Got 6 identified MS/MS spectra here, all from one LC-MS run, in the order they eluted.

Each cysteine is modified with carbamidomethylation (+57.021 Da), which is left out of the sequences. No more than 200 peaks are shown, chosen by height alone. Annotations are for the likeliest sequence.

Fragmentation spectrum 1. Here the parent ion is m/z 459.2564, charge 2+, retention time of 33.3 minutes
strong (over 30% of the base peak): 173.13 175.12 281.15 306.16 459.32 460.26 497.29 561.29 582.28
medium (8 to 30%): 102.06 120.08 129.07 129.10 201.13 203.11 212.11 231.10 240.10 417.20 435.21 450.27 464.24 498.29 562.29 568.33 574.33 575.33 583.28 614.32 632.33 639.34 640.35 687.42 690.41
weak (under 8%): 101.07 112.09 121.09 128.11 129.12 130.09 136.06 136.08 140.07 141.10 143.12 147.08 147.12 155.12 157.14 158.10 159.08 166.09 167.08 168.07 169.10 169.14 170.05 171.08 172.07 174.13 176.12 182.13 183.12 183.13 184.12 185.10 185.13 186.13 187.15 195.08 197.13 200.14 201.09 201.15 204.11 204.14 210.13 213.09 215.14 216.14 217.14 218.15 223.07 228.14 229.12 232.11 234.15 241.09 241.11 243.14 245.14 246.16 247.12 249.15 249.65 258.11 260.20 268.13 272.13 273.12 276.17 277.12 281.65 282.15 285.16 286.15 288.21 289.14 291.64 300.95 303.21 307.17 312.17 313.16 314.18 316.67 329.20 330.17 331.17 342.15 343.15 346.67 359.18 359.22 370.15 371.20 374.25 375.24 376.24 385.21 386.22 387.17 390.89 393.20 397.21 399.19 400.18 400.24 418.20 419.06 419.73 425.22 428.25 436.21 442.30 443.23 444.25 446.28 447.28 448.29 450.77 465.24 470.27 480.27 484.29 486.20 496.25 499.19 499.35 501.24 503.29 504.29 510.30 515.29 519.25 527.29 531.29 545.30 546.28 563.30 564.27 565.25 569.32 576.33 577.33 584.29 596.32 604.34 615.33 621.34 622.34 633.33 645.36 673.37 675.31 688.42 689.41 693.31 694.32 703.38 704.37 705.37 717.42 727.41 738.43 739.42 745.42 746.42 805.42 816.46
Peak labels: y1 147.12, y2 204.14, y3 303.21, y4 374.25, y5 503.29, y6 574.33, y7 687.42, y8 816.46, b2 231.10, y1-H2O 129.10, y1-NH3 130.09, y2-H2O 186.13, b2-H2O 213.09, b4-H2O 397.21, a2 203.11, Imm-E 102.06, a2 M+1 204.11, b2 M+1 232.11, y5 M+1 504.29, y7 M+1 688.42, y7 M+2 689.41
First choice: TELAQ[Deamidated]AVGK
Certainty: very likely, 90%
Molecular formula: C39H68N10O15
Matched intensity: 12%
Observed mass: 916.498 Da
Order not shown by the fragments: none

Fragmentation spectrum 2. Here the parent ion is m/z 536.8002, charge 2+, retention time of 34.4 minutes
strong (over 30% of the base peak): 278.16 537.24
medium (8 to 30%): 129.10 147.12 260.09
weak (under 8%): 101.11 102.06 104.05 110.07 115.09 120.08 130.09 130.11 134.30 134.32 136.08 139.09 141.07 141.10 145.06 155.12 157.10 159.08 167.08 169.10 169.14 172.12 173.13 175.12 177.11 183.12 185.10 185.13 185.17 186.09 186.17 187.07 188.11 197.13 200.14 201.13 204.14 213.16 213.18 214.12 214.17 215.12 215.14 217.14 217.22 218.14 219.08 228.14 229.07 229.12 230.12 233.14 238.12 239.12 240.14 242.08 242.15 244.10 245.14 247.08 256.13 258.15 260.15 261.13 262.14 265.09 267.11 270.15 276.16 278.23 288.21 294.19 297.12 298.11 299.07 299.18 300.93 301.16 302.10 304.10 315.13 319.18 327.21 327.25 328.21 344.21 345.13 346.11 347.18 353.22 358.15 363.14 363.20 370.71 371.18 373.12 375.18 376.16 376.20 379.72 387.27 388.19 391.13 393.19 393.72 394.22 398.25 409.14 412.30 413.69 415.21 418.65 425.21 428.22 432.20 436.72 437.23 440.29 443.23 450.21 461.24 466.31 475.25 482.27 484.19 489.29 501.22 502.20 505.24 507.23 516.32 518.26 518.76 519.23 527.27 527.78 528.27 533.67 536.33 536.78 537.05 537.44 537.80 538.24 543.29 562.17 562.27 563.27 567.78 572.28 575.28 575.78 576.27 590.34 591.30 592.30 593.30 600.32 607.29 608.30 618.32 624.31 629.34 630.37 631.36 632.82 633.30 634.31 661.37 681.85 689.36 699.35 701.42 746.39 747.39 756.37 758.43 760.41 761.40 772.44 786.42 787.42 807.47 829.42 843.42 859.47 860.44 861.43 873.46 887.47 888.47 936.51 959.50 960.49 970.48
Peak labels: y1 175.12, y3 319.18, y5 505.24, y6 562.27, y7 633.30, y8 746.39, y9 860.44, y10 959.50, b2 213.16, b3 327.21, b4 440.29, a2 185.17, Imm-E 102.06, a2 M+1 186.17, b2 M+1 214.17, b3 M+1 328.21, y6 M+1 563.27, y7 M+1 634.31, y8 M+1 747.39, y9 M+1 861.43
First choice: IVNLAGGEGSR
Certainty: very likely, 85%
Other contenders: something else - long shot, 15%
Molecular formula: C44H77N15O16
Matched intensity: 8%
Observed mass: 1071.586 Da
Order not shown by the fragments: G7-E8, G9-S10

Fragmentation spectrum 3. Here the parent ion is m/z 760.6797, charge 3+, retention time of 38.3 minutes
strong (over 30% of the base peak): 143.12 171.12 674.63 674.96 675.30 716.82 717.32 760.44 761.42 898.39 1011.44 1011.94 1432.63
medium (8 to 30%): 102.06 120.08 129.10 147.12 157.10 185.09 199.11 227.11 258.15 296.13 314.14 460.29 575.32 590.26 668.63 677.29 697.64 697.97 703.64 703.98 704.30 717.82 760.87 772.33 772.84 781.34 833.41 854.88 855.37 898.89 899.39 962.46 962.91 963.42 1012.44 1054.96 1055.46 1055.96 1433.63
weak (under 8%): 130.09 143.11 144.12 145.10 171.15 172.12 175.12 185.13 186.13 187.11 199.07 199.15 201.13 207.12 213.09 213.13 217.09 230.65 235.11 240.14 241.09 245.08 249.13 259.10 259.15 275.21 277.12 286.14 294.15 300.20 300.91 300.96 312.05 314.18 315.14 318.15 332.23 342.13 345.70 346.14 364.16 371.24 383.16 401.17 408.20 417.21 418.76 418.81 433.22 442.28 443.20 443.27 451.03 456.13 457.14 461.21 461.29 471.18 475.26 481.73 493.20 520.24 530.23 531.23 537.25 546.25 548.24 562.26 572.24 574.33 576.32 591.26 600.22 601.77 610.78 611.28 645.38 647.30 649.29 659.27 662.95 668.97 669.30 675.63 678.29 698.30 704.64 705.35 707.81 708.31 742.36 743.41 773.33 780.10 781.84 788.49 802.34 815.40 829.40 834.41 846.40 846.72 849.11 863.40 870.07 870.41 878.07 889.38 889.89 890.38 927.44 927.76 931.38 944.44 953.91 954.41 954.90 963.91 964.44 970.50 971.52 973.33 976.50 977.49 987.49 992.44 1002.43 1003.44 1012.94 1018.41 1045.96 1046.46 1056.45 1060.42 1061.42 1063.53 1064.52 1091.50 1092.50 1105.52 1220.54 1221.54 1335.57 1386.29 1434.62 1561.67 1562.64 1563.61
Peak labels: y1 147.12, y2 275.21, y3 332.23, y4 460.29, y4 2+ 230.65, y5 575.32, y7 833.41, y7 2+ 417.21, y8 962.46, y8 2+ 481.73, y9 1091.50, y9 2+ 546.25, y10 1220.54, y10 2+ 610.78, y11 1335.57, y12 1432.63, y12 2+ 716.82, y13 1561.67, y13 2+ 781.34, y14 2+ 854.88, y15 2+ 898.39, y16 2+ 962.91, y17 2+ 1011.44, y17 3+ 674.63, y18 2+ 1054.96, y18 3+ 703.64, b2 171.12, b3 258.15, b9 944.44, y1-H2O 129.10, y1-NH3 130.09, y4-H2O 442.28, y4-NH3 443.27, y7-H2O 815.40, y7-H2O 2+ 408.20, y9-H2O 2+ 537.25, y10-H2O 2+ 601.77, y12-H2O 2+ 707.81, y13-H2O 2+ 772.33, y15-H2O 2+ 889.38, y16-H2O 2+ 953.91, y17-H2O 2+ 1002.43, y18-H2O 2+ 1045.96, b3-H2O 240.14, a2 143.12, internal SP-CO 157.10, internal SP 185.09, internal GK 186.13, internal VS 187.11, internal ES-H2O 199.07, internal PE-CO 199.11, internal SF-CO 207.12, internal PD 213.09, internal ES 217.09, internal PE 227.11, internal SF 235.11, internal EE-H2O 241.09, internal DE 245.08, internal FE-CO 249.13, internal EE 259.10, internal FE 277.12, internal SPE-H2O 296.13, internal SPE 314.14, internal EPD 342.13, internal ESF-H2O 346.14, internal ESF 364.16, internal SPES 401.17, internal PESF 461.21, internal EPDE 471.18, internal ESFE 493.20, internal PESFE 590.26, internal PDEEE 600.22, Imm-E 102.06, Imm-F 120.08, a2 M+1 144.12, b2 M+1 172.12, b3 M+1 259.15, internal SPE M+1 315.14, y4 M+1 461.29, y5 M+1 576.32, internal PESFE M+1 591.26, y10 2+ M+1 611.28, y17 3+ M+1 674.96, y17 3+ M+2 675.30, y17 3+ M+3 675.63, y18 3+ M+1 703.98, y12-H2O 2+ M+1 708.31, y12 2+ M+1 717.32, y12 2+ M+2 717.82, y13-H2O 2+ M+1 772.84, y13 2+ M+1 781.84, y7 M+1 834.41, y14 2+ M+1 855.37, y15-H2O 2+ M+1 889.89, y15 2+ M+1 898.89, y15 2+ M+2 899.39, y16-H2O 2+ M+1 954.41, y16-H2O 2+ M+2 954.90, y16 2+ M+1 963.42, y17 2+ M+1 1011.94, y17 2+ M+2 1012.44, y17 2+ M+3 1012.94, y18-H2O 2+ M+1 1046.46, y18 2+ M+1 1055.46, y18 2+ M+2 1055.96, y10 M+1 1221.54, y12 M+1 1433.63
First choice: AVSPESFEPDEEEEEDQGKK via the M+1 peak
Certainty: near certain, 99%
Molecular formula: C95H143N23O42
Matched intensity: 72%
Observed mass: 2279.017 Da (M+1 peak)
Order not shown by the fragments: A1-V2

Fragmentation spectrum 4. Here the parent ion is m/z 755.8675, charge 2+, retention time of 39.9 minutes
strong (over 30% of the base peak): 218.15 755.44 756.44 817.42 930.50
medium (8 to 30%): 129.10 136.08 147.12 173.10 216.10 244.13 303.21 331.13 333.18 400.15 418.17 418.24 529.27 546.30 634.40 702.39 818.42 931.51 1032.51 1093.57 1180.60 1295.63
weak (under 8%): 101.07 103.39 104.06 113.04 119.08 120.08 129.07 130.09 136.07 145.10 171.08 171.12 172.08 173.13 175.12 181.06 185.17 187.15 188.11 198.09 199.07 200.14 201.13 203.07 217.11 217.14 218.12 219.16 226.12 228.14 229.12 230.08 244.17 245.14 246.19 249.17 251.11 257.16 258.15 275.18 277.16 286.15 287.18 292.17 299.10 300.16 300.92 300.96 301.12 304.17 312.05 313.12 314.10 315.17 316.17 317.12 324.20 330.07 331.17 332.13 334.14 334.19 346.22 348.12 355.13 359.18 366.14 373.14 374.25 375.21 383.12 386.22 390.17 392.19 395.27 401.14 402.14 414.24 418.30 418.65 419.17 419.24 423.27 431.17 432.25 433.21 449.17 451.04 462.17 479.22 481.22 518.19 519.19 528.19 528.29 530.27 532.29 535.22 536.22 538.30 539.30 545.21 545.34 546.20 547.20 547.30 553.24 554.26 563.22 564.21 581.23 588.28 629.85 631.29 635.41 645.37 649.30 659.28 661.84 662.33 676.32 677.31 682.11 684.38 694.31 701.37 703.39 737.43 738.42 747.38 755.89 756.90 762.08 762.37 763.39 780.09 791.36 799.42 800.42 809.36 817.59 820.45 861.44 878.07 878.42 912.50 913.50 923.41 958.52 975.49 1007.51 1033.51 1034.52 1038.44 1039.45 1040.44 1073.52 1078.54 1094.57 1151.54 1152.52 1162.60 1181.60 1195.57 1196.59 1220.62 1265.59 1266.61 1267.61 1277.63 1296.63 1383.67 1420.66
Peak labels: y1 147.12, y2 246.19, y3 303.21, y4 418.24, y5 546.30, y6 645.37, y7 702.39, y8 817.42, y9 930.50, y10 1093.57, y11 1180.60, y12 1295.63, b2 216.10, b3 331.13, b4 418.17, b5 581.23, b6 694.31, y1-H2O 129.10, y1-NH3 130.09, y5-NH3 529.27, y11-H2O 1162.60, b2-H2O 198.09, b2-NH3 199.07, b3-H2O 313.12, b3-NH3 314.10, b4-H2O 400.15, b4-NH3 401.14, b5-H2O 563.22, a2 188.11, internal VQ-CO 200.14, internal LD-CO 201.13, internal DS 203.07, internal VQ 228.14, internal LD 229.12, internal ND 230.08, internal YL-CO 249.17, internal SY 251.11, internal YL 277.16, internal QN[Deamidated]G 301.12, internal DSY-H2O 348.12, internal DSY 366.14, internal YLD 392.19, internal DSYL 479.22, Imm-Q 101.07, Imm-Y 136.08, b2 M+1 217.11, b3 M+1 332.13, y5-NH3 M+1 530.27, y5 M+1 547.30, y7 M+1 703.39, y8 M+1 818.42, y9 M+1 931.51, y10 M+1 1094.57, y11 M+1 1181.60, y12 M+1 1296.63
First choice: TNDSYLDGVQN[Deamidated]GVK
Certainty: near certain, 99%
Molecular formula: C63H99N17O26
Matched intensity: 43%
Observed mass: 1509.720 Da
Order not shown by the fragments: T1-N2

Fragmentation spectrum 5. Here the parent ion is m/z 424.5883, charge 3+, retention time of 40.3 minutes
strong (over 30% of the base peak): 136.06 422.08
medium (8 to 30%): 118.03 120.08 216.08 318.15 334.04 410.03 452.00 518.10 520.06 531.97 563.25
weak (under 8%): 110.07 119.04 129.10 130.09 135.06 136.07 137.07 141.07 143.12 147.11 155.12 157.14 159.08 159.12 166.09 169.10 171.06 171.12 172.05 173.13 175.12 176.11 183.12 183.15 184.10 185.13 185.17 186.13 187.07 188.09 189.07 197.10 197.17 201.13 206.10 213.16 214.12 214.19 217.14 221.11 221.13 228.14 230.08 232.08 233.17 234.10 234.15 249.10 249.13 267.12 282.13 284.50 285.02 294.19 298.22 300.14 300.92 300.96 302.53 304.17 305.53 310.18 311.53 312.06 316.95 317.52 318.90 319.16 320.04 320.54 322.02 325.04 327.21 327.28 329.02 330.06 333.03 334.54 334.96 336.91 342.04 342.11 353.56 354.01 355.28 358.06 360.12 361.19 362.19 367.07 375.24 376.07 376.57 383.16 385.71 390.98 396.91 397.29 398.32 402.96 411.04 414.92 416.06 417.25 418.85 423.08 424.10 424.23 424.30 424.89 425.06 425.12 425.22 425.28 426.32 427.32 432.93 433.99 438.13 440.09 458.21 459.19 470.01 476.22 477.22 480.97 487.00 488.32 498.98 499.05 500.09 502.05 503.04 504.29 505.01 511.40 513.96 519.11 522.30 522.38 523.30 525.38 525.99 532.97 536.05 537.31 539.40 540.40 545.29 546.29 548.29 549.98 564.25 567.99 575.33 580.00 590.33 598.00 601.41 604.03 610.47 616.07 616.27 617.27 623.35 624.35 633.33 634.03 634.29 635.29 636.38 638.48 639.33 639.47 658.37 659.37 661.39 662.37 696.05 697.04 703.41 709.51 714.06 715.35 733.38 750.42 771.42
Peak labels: y1 175.12, y2 304.17, y3 361.19, y4 476.22, y5 563.25, y5 2+ 282.13, y6 634.29, b3 355.28, b4 426.32, b5 539.40, b7 709.51, y4-H2O 458.21, y4-NH3 459.19, y6-H2O 616.27, y7-H2O 715.35, b5-NH3 522.38, a2 214.19, a3 327.28, a4 398.32, a5 511.40, parent 2+ 636.38, y3 M+1 362.19, b4 M+1 427.32, y4 M+1 477.22, b5 M+1 540.40, y5 M+1 564.25, y6-H2O M+1 617.27, y6 M+1 635.29
First choice: KILAIVASN[Deamidated]GER
Certainty: very likely, 85%
Other contenders: something else - long shot, 15%
Molecular formula: C55H98N16O18
Matched intensity: 10%
Observed mass: 1270.743 Da
Order not shown by the fragments: K1-L3

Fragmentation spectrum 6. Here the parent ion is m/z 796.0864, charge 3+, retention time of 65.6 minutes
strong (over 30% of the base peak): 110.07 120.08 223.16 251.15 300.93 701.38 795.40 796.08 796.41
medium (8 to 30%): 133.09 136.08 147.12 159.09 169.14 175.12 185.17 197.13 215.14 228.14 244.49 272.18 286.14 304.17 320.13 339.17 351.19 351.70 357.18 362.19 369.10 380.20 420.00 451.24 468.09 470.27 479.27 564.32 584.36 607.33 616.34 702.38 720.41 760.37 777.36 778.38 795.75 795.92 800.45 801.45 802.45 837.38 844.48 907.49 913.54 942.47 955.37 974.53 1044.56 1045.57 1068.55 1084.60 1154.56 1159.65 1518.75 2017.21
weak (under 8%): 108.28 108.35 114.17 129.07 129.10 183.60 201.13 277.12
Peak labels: y1 175.12, y3 451.24, y4 564.32, y5 701.38, y5 2+ 351.19, y6 800.45, y7 913.54, y9 1084.60, y10 2+ 616.34, y13 1518.75, b2 251.15, b3 380.20, b4 479.27, b5 607.33, b5 2+ 304.17, b6 720.41, b10 1154.56, b3-H2O 362.19, b6-H2O 2+ 351.70, b8-NH3 907.49, a2 223.16, parent 3+ 795.75, internal VQ 228.14, internal FE 277.12, internal FGD 320.13, internal EVQ 357.18, internal IEVQ 470.27, Imm-H 110.07, Imm-F 120.08, y5 M+1 702.38, y6 M+1 801.45
First choice: HIEVQIFGDDFGNIVHLFER via the M+1 peak
Certainty: near certain, 99%
Molecular formula: C110H161N29O31
Matched intensity: 47%
Observed mass: 2385.237 Da (M+1 peak)
Order not shown by the fragments: H1-I2, G8-D10, G12-N13, F18-E19

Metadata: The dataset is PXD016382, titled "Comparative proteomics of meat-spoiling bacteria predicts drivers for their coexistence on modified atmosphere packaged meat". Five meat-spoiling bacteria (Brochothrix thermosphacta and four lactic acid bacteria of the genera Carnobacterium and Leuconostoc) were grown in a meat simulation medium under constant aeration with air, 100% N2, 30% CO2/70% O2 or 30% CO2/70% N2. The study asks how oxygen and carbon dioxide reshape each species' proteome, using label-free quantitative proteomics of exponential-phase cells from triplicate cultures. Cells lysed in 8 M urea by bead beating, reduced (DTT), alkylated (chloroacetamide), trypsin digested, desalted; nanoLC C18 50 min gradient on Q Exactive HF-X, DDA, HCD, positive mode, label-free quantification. Recorded for this sample: material: bacterial cells; medium: meat simulation medium; time: exponential growth phase. Proteolytic enzyme: trypsin. How were the spectra acquired? On Q Exactive HF-X, using HCD.